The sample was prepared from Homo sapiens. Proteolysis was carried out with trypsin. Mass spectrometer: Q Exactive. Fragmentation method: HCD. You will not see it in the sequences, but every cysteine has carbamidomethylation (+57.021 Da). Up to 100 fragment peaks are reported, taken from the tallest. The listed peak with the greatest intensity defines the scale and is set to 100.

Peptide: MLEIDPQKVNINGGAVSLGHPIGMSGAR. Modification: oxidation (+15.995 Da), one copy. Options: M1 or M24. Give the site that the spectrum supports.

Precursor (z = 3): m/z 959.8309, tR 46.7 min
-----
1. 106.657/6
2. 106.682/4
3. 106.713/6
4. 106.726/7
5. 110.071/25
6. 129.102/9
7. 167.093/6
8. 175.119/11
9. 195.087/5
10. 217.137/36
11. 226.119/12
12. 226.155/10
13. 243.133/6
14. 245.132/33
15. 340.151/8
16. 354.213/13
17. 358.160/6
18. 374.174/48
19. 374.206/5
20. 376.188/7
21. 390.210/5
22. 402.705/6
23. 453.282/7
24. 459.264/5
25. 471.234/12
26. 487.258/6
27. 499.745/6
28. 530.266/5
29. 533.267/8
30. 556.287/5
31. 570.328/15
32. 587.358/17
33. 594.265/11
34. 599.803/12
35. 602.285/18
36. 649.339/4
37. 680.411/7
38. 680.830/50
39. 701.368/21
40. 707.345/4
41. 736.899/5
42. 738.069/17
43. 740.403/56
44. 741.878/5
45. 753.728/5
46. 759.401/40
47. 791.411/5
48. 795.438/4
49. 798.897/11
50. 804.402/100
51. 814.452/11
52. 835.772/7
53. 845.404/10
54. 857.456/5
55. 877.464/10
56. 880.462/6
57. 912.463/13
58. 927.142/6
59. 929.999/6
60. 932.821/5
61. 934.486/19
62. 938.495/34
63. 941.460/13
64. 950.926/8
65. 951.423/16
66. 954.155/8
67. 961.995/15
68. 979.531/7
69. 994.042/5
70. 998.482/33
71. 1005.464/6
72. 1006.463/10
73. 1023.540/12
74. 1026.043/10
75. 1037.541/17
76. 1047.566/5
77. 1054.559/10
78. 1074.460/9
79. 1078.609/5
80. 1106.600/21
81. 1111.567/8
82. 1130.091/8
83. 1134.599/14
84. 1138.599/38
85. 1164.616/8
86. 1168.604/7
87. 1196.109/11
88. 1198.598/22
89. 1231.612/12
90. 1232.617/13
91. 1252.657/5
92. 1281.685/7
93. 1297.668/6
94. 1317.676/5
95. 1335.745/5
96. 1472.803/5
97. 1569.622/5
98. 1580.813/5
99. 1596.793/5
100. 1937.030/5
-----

MLEIDPQKVNINGGAVSLGHPIGM[+15.9949]SGAR, with M24 as the site. Putting the modification on M24 matches b3 at 374.174, y8 at 804.402 and y23(2+) at 1138.599; putting it on M1 does not.

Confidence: secure, 99%
Peak identities:
y1 +R	175.119
y4 +SGA	390.210
y6 +GM[+15.9949]	594.265
y7 +I	707.345
y8 +P	804.402
y8(2+)	402.705
y9 +H	941.460
y9(2+)	471.234
y10 +G	998.482
y10(2+)	499.745
y11 +L	1111.567
y11(2+)	556.287
y12 +S	1198.598
y12(2+)	599.803
y13 +V	1297.668
y13(2+)	649.339
y16(2+) +GGA	741.878
y17 +N	1596.793
y17(2+)	798.897
y19(2+) +NI	912.463
y20(2+) +V	961.995
y21(2+) +K	1026.043
y23(2+) +PQ	1138.599
y24(2+) +D	1196.109
y25(2+) +I	1252.657
b2 +ML	245.132
b3 +E	374.174
b4 +I	487.258
b5 +D	602.285
b9	1054.559
b10 +N	1168.604
b11 +I	1281.685
b15	1580.813
b19	1937.030
b20(2+) +H	1037.541
y6-CH4SO	530.266
y8-CH4SO	740.403
y9-CH4SO	877.464
y10-CH4SO	934.486
y11-CH4SO	1047.566
y12-CH4SO	1134.599
y19-CH4SO(2+)	880.462
y20-CH4SO(2+)	929.999
y21-CH4SO(2+)	994.042
y23-CH4SO(2+)	1106.600
y23-NH3(2+)	1130.091
a2	217.137
a4	459.264
p-CH4SO(3+)	938.495
p-NH3(3+)	954.155
internal GH-CO	167.093
internal GH	195.087
internal PQ	226.119
internal LE	243.133
internal EID-H2O	340.151
internal PQK	354.213
internal EID	358.160
internal PQKV	453.282
internal PQKVNI	680.411
imm(H)	110.071